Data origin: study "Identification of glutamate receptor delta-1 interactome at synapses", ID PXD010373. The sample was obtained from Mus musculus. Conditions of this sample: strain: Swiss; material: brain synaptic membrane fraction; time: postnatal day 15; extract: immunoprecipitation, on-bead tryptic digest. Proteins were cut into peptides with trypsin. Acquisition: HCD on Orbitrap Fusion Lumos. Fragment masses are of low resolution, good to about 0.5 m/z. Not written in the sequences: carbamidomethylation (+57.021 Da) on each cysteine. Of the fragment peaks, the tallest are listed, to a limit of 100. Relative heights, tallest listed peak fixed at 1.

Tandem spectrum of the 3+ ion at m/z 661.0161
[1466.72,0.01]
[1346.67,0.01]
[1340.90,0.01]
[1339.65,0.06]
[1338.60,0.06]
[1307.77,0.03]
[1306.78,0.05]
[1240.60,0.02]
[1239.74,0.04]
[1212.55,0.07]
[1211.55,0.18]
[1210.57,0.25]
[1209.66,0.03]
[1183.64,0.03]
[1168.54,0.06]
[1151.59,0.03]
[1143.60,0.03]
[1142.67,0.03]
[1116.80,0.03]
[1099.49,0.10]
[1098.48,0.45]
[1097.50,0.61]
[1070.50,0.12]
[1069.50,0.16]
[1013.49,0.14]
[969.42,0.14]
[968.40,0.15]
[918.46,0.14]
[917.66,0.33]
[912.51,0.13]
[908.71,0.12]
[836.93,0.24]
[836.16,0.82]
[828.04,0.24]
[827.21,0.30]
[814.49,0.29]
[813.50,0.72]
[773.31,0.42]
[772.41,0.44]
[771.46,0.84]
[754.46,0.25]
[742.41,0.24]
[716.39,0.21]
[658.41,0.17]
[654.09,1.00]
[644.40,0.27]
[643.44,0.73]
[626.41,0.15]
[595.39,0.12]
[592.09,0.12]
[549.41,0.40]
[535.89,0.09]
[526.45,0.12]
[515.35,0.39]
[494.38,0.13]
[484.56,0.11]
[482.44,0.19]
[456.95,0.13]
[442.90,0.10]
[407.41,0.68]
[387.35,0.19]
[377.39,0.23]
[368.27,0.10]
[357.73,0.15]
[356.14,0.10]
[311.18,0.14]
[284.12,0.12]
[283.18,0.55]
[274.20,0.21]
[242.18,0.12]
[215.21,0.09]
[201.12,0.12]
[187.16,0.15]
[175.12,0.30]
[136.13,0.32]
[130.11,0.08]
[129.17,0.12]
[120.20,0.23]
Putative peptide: FYQRFPEEIQQQIVR (almost certain, 99%)
Modifications: none; Elemental formula: C91H137N25O25; Matched intensity: 54%; Bonds covered: 13 of 14; Protein: AP-3 complex subunit sigma-2 (Ap3s2, Q8BSZ2); Position in protein: 19-33; Protein's organism: Mus musculus; Precursor neutral mass: 1980.026 Da
Peaks accounted for: y6 at 771.46 | y13^2+ at 836.16 | y5 at 643.44 | b8 at 1097.50 | a2 at 283.18 | b8 isotope at 1098.48 | y6 isotope at 772.41 | b8^2+ at 549.41 | y4 at 515.35 | y14^2+ at 917.66 | imm Y at 136.13 | y1 at 175.12 | y5 isotope at 644.40 | y6-NH3 at 754.46 | b9 at 1210.57 | b5 at 742.41 | y2 at 274.20 | y3 at 387.35 | b9 isotope at 1211.55 | y5-NH3 at 626.41 | b7 at 968.40 | b2 at 311.18 | y8 at 1013.49 | b4 at 595.39 | y14-H2O^2+ at 908.71 | b7^2+ at 484.56 | y7^2+ at 442.90 | b10 isotope at 1339.65 | b10 at 1338.60 | y10 at 1239.74 | y9 at 1142.67 | y10 isotope at 1240.60 | b11 at 1466.72